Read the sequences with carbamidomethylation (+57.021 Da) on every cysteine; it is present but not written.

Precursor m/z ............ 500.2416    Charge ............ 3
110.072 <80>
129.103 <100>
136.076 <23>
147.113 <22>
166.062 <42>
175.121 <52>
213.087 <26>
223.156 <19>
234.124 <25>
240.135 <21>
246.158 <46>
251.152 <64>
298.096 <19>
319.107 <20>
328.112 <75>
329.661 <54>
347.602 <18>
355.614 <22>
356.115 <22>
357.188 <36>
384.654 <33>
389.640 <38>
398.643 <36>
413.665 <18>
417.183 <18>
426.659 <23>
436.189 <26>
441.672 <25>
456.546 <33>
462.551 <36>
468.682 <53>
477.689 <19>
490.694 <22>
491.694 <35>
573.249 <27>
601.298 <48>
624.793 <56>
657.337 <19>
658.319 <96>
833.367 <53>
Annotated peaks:
| m/z | ion |
|---|---|
| 129.103 | y1-H2O |
| 110.072 | immonium H |
| 251.152 | b2 |
| 624.793 | y10^2 |
| 833.367 | y6 |
| 462.551 | y11^3 |
| 573.249 | y4 |
| 436.189 | y3 |
| 136.076 | immonium Y |
| 147.113 | y1 |
| 223.156 | a2 |
| 417.183 | y6^2 |
Peptide call: IHTGEKPYHCEK
How sure: probable, 90%
Mods: only the fixed ones; Precursor mass error: -0.3 ppm; Backbone bonds with an ion: 6 of 11; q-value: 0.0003; Protein match: B-cell lymphoma 6 protein (BCL6, P41182); Residues: 651-662; Precursor neutral mass: 1497.703 Da; Order taken from the database: T3-K6, P7-Y8, C10-E11

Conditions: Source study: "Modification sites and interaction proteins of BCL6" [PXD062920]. The sample material stems from Homo sapiens. Proteins were proteolysed with trypsin. Instrument used: Orbitrap Fusion Lumos. Fragmentation used: HCD.